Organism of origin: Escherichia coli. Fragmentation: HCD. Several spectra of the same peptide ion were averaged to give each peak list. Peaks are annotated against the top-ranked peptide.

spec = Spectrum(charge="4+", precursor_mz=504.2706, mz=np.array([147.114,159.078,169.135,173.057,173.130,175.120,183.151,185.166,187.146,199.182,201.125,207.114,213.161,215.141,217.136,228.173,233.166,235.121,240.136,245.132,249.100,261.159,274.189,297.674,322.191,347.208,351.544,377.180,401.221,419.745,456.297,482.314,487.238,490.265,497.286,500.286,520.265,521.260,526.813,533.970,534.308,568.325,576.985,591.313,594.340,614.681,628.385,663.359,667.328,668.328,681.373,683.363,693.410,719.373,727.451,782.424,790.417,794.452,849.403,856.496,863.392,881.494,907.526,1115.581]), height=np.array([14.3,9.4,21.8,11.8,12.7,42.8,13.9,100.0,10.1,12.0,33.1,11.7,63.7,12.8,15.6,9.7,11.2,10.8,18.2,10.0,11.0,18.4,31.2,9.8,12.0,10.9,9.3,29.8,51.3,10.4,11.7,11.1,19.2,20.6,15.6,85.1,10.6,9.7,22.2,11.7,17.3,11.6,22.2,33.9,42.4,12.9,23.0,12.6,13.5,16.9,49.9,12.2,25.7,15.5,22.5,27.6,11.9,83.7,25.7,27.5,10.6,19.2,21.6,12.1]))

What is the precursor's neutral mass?
Subtract 1.00728 from the m/z and multiply the result by 4: 2013.053 Da.

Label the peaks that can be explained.
- y1 +R, 175.120
- y2 +V, 274.189
- y4 +PE, 500.286
- y5 +K, 628.385
- y6 +V, 727.451
- y7 +E, 856.496
- y9++ +PV, 526.813
- y9+++, 351.544
- y13+++, 533.970
- y14+++ +E, 576.985
- y15+++ +I, 614.681
- b2 +GD, 173.057
- b7, 863.392
- y7-H2O++, 419.745
- b9-H2O++, 521.260
- y13+++ iso1, 534.308

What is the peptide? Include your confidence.
GDIEYREVPVEVKPEVR
Estimated confidence: 0.99

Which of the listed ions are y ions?
y1, y2, y4, y5, y6, y7, y9, y13, y14 and y15.